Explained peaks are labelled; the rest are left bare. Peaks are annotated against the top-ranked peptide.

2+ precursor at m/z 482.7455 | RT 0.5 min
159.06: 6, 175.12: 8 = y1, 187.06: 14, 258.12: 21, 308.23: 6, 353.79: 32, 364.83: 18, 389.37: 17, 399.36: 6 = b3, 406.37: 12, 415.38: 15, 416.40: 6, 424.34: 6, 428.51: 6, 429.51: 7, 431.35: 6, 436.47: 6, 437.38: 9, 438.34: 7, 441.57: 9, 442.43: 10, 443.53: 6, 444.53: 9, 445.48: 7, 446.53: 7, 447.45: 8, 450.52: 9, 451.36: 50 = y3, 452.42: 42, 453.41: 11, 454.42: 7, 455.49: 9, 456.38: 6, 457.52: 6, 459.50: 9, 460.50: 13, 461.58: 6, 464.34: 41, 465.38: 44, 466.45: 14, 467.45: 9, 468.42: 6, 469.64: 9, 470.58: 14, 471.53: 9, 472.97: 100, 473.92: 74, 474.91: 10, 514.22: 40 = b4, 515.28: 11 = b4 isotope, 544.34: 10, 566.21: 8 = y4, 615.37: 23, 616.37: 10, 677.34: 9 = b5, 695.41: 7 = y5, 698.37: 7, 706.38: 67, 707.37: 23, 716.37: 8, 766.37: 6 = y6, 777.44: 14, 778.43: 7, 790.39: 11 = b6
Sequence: (ac)-RAEDYLR
Estimated confidence: 65%
Alternative assignments: anything else (35%)

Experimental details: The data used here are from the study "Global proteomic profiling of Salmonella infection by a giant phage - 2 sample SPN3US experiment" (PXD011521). Protease: trypsin. Source instrument: LTQ Orbitrap Velos. MS2 resolution: low (0.5 m/z tolerance).